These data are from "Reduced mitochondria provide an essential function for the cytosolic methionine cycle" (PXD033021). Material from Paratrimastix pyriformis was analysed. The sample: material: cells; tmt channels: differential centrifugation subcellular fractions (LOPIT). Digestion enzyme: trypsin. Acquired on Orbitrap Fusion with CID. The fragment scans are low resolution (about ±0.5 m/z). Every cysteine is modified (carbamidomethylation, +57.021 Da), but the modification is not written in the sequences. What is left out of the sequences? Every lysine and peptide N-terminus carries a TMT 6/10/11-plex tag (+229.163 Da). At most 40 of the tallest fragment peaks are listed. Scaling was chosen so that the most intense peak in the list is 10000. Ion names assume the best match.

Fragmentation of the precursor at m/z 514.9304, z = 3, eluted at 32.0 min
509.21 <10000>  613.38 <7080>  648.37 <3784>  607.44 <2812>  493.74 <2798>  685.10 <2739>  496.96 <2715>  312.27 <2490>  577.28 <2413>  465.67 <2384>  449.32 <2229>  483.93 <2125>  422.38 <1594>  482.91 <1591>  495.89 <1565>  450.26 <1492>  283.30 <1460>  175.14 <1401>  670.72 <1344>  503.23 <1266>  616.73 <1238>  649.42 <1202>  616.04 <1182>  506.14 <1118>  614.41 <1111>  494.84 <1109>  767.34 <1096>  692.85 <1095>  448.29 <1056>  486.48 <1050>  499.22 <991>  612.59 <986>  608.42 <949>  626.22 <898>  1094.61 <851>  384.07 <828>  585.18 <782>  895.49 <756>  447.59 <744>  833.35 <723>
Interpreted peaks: 175.14 = y1 +R | 312.27 = y2 +H | 449.32 = y3 +H | 577.28 = y4 +Q | 648.37 = y5 +A | 833.35 = y7 +GQ | 465.67 = y8++ +P | 613.38 = b3 +YGY | 767.34 = b5 +PG | 895.49 = b6 +Q | 448.29 = b6++ | 483.93 = b7++ +A | 1094.61 = b8 +Q | 616.73 = b9++ +H | 685.10 = b10++ +H | 607.44 = b9-H2O++ | 422.38 = a2 | 509.21 = prec-H2O+++ | 614.41 = b3 13C | 649.42 = y5 13C
Best match: YGYPGQAQHHR (99%)
Molecular formula: C66[13C]4H100N21[15N]O18 | Mass error: +0.2 ppm | Cleavages seen: 8 of 10 | Source protein: Hemerythrin (PAPYR_4206, A0ABQ8UKS8) | Position in protein: 2357-2367 | Protein's organism: Paratrimastix pyriformis | Residues whose order the peaks leave open: Y1-Y3